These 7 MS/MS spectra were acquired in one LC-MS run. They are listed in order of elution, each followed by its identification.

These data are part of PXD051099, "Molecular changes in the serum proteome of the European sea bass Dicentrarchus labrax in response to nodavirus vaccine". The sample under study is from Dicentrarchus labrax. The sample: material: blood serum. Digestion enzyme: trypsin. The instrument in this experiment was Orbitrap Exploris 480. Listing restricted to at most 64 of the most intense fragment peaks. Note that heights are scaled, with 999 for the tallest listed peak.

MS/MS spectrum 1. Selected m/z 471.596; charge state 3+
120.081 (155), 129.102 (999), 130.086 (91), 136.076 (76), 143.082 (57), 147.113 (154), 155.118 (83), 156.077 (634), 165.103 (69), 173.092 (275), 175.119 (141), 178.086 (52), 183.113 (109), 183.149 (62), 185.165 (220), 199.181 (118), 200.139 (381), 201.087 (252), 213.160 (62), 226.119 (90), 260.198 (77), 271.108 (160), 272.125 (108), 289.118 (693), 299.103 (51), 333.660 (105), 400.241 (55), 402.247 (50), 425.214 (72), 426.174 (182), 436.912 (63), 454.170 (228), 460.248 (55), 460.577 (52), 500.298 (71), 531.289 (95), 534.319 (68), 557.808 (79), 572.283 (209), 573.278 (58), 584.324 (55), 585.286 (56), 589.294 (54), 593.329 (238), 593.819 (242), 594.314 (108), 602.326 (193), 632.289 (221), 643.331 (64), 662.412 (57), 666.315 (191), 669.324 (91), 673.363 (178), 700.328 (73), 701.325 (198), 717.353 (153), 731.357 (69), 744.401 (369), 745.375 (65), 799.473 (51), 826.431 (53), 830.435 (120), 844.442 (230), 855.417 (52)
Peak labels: y1 = 147.113, y2 = 260.198, y4 = 534.319, y5 = 662.412, y6 = 799.473, y6 2+ = 400.241, y8 2+ = 500.298, y9 2+ = 557.808, y10 2+ = 593.329, y1-H2O = 129.102, y1-NH3 = 130.086, y10-H2O 2+ = 584.324, a2 = 200.139
Best candidate: NLADSLHKHHLK (90%)
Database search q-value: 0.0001

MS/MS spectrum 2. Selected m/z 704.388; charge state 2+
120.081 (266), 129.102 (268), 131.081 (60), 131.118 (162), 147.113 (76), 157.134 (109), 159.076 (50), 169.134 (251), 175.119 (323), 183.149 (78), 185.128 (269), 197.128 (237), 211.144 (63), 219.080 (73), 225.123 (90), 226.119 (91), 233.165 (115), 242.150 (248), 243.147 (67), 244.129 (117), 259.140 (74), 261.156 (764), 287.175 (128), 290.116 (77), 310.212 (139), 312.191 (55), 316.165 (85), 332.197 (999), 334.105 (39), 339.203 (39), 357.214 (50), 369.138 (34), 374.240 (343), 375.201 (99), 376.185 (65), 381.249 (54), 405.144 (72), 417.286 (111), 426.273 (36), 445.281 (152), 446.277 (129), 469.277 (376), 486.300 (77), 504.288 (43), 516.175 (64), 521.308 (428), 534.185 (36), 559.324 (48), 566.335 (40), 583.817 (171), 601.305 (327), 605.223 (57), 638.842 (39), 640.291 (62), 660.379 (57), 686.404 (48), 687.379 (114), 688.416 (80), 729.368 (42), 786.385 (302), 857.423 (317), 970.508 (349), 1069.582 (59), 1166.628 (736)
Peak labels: y1 = 175.119, y6 = 601.305, y7 = 729.368, y8 = 786.385, y9 = 857.423, y10 = 970.508, y11 = 1069.582, y12 = 1166.628, y12 2+ = 583.817, b2 = 242.150, b3 = 339.203, y13-H2O 2+ = 638.842, b2-NH3 = 225.123, internal PVL = 310.212, internal PVLA = 381.249
Best candidate: IQPVLAGQPGQSGR (99%)
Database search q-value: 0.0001

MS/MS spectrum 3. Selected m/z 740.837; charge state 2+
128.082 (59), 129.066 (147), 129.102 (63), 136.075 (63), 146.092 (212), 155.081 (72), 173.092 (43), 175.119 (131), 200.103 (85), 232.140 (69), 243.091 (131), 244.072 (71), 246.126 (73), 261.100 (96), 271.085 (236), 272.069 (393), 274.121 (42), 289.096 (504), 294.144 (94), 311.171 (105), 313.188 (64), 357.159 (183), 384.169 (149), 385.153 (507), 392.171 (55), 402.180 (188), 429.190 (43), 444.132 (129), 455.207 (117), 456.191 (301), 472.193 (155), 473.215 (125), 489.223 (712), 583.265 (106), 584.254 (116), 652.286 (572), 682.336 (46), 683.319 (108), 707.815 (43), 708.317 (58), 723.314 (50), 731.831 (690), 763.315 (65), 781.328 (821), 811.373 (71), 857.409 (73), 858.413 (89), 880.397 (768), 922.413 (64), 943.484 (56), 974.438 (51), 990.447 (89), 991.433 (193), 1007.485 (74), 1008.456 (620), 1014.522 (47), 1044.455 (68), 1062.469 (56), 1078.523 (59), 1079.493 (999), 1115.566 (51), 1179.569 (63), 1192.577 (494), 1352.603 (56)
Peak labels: y1 = 175.119, y2 = 232.140, y3 = 392.171, y4 = 489.223, y5 = 652.286, y6 = 781.328, y7 = 880.397, y8 = 1008.456, y9 = 1079.493, y10 = 1192.577, y11 = 1352.603, b2 = 289.096, b3 = 402.180, b4 = 473.215, y4-NH3 = 472.193, y6-H2O = 763.315, y8-H2O = 990.447, y8-NH3 = 991.433, y9-NH3 = 1062.469, b2-H2O = 271.085, b2-NH3 = 272.069, b3-H2O = 384.169, b3-NH3 = 385.153, b4-H2O = 455.207, b4-NH3 = 456.191, b5-H2O = 583.265, b5-NH3 = 584.254, b6-H2O = 682.336, b6-NH3 = 683.319, b7-H2O = 811.373, b8-H2O = 974.438, a2 = 261.100, precursor-H2O 2+ = 731.831, internal AQ = 200.103, internal C[Carbamidomethyl]I-CO = 246.126, internal C[Carbamidomethyl]I = 274.121, internal IAQ = 313.188, immonium Y = 136.075
Best candidate: QC[Carbamidomethyl]IAQVEYPC[Carbamidomethyl]GR (99%)
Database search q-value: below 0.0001

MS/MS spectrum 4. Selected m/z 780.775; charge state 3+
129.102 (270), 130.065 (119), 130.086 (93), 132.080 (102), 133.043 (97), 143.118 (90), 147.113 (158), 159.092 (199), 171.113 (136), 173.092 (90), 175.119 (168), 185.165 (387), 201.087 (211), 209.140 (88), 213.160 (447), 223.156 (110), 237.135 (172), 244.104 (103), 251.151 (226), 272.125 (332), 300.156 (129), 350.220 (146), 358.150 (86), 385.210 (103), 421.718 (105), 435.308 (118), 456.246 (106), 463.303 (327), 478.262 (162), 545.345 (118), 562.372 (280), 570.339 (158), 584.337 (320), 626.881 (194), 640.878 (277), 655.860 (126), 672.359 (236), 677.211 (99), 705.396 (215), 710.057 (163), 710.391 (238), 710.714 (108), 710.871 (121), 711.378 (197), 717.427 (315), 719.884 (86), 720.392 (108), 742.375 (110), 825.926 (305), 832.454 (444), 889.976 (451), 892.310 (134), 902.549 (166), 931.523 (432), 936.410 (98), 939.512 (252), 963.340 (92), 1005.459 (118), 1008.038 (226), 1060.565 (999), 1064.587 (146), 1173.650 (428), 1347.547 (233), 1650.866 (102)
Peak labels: y1 = 175.119, y5 = 545.345, y7 = 717.427, y8 = 832.454, y9 = 931.523, y10 = 1060.565, y11 = 1173.650, y12 2+ = 655.860, y13 2+ = 719.884, y15 = 1650.866, y15 2+ = 825.926, y16 2+ = 889.976, y17 2+ = 939.512, y18 2+ = 1008.038, y18 3+ = 672.359, y19 2+ = 1064.587, y19 3+ = 710.057, b2 = 213.160, b4 = 463.303, b5 = 562.372, b8 = 902.549, b10 2+ = 584.337, b11 2+ = 640.878, b12 2+ = 705.396, y13-NH3 2+ = 711.378, a2 = 185.165, a4 = 435.308, internal GI-CO = 143.118, internal GI = 171.113, internal TA = 173.092, internal HV-CO = 209.140, internal IH-CO = 223.156, internal HV = 237.135, internal IH = 251.151, internal VIH = 350.220, y19 3+ M+1 = 710.391, y13 2+ M+1 = 720.392
Best candidate: IVIHVKPDQHIEVDTAGITVR (99%)
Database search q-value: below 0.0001

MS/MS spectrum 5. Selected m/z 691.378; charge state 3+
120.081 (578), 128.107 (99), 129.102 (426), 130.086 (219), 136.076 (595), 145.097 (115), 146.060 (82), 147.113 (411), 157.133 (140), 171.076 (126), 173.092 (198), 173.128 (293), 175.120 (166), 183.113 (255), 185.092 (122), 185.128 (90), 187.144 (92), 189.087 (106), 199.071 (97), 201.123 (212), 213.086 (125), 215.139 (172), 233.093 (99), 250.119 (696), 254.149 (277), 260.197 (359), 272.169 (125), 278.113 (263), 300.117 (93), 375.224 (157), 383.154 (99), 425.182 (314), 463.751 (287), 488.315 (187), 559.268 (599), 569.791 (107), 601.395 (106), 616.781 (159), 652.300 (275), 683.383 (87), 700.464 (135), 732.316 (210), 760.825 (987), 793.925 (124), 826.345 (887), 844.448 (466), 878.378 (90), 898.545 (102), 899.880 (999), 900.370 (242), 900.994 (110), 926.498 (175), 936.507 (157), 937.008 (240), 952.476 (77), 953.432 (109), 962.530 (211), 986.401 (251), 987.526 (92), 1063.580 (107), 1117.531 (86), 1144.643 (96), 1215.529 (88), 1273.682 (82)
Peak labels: y1 = 147.113, y7 = 844.448, y10 = 1144.643, y11 = 1273.682, y14 2+ = 793.925, y16 2+ = 900.994, y17 2+ = 936.507, b2 = 201.123, y1-H2O = 129.102, y1-NH3 = 130.086, b2-H2O = 183.113, b3-H2O = 254.149, a2 = 173.128, y17 2+ M+1 = 937.008
Best candidate: VTAITAELEATKAEQQLQK (90%)
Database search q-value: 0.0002

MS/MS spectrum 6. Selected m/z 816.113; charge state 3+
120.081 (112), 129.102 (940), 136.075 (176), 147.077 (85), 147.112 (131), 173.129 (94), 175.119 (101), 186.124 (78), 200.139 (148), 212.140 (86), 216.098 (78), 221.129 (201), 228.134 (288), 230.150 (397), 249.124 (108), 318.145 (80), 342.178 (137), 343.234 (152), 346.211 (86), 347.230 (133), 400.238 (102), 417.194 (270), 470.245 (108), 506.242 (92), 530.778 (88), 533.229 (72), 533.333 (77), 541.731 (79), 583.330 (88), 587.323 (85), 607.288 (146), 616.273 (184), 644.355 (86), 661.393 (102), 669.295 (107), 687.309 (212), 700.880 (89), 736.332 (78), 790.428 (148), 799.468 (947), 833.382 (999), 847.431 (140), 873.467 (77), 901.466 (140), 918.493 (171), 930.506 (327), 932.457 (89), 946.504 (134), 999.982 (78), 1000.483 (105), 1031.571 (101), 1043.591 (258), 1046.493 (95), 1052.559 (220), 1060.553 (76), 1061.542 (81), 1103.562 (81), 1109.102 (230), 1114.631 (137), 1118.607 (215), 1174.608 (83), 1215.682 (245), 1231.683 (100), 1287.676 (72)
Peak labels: y1 = 175.119, y7 = 799.468, y7 2+ = 400.238, y8 = 930.506, y9 = 1043.591, y10 = 1114.631, y11 = 1215.682, y19 2+ = 1052.559, y20 2+ = 1109.102, b2 = 230.150, b3 = 343.234, b8 = 873.467, b10 = 1103.562, b2-H2O = 212.140
Best candidate: TKISTNVEETKTALMPIVESVR (90%)
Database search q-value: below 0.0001
Probably mixed in: TNM[Oxidation]ENKFNSMLSLQEQSVSLK, 3+, precursor 815.40. Ions: y1 = 147.112, b2 = 216.098, y3 = 347.230, y5 = 533.333, y6 = 661.393, y7 = 790.428, y8 = 918.493, y9 = 1031.571, y10 = 1118.607, y11 = 1231.683

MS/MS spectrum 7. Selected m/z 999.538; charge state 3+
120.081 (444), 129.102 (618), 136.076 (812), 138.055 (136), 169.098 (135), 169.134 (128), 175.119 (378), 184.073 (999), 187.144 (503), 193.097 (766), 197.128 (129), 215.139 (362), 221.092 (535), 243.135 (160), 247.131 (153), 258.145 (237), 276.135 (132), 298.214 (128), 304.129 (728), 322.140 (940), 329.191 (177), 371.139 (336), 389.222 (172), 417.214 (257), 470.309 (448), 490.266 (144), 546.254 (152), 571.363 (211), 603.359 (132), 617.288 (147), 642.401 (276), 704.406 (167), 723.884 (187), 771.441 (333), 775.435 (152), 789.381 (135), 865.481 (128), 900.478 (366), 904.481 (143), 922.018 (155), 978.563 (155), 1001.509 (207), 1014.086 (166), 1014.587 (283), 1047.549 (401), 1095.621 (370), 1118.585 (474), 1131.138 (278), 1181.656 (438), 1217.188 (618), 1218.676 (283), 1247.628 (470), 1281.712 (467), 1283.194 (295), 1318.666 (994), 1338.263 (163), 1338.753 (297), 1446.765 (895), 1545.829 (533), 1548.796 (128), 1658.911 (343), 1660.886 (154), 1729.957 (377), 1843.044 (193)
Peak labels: y1 = 175.119, y4 = 470.309, y5 = 571.363, y6 = 642.401, y7 = 771.441, y8 = 900.478, y9 = 1047.549, y10 = 1118.585, y11 = 1247.628, y12 = 1318.666, y13 = 1446.765, y13 2+ = 723.884, y14 = 1545.829, y15 = 1658.911, y16 = 1729.957, y16 2+ = 865.481, y17 = 1843.044, y17 2+ = 922.018, y18 2+ = 978.563, y19 2+ = 1014.086, y20 2+ = 1095.621, y21 2+ = 1131.138, y22 2+ = 1181.656, y23 2+ = 1217.188, y24 2+ = 1281.712, b2 = 221.092, b3 = 322.140, b3-H2O = 304.129, b4-H2O = 417.214, b5-H2O = 546.254, b6-H2O = 617.288, b8-H2O = 789.381, a2 = 193.097, internal PV-CO = 169.134, internal TL-CO = 187.144, internal PV = 197.128, internal TL = 215.139, internal LE = 243.135, internal ALL = 298.214, immonium F = 120.081, immonium Y = 136.076, y19 2+ M+1 = 1014.587
Best candidate: GYTLEATAYALLALVKAEAFEEATPVVR (99%)
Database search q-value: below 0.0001